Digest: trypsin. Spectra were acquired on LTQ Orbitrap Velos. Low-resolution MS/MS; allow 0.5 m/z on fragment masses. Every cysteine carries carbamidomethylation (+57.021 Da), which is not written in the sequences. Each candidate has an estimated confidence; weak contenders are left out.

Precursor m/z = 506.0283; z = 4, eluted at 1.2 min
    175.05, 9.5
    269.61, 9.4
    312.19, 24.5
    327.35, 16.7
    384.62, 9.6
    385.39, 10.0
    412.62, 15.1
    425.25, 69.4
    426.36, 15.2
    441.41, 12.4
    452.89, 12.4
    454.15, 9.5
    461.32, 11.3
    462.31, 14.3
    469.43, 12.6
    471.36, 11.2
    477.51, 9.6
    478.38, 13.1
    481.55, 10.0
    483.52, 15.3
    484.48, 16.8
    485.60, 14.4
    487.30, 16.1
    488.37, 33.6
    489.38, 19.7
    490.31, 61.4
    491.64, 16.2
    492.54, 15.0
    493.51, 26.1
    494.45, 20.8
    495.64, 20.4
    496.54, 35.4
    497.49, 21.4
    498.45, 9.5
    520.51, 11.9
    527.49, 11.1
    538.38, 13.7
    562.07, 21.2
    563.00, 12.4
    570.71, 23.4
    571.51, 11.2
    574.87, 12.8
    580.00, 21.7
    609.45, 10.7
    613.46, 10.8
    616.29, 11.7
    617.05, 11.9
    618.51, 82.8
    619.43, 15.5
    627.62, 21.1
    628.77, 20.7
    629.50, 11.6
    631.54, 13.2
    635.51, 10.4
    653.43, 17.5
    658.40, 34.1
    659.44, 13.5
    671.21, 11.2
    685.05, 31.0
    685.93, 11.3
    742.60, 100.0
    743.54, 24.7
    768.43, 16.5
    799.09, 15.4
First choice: HFLM[Oxidation]IKPVASLDDILHR, almost certain, 99%
Modified residues: oxidation on M4
Elemental formula: C92H149N25O24S
Precursor mass error: -4.3 ppm
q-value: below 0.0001
Order not shown by the fragments: H1-I5, P7-V8, S10-L11
Peak labels:
175.05  y(1)
312.19  y(2)
425.25  y(3)
426.36  y(3) isotope
520.51  y(9)^2+
527.49  b(9)^2+
538.38  y(4)
618.51  y(11)^2+
627.62  b(11)^2+
653.43  y(5)
658.40  b(5)
659.44  b(5) isotope
685.05  b(12)^2+
742.60  b(13)^2+
768.43  y(6)
799.09  b(14)^2+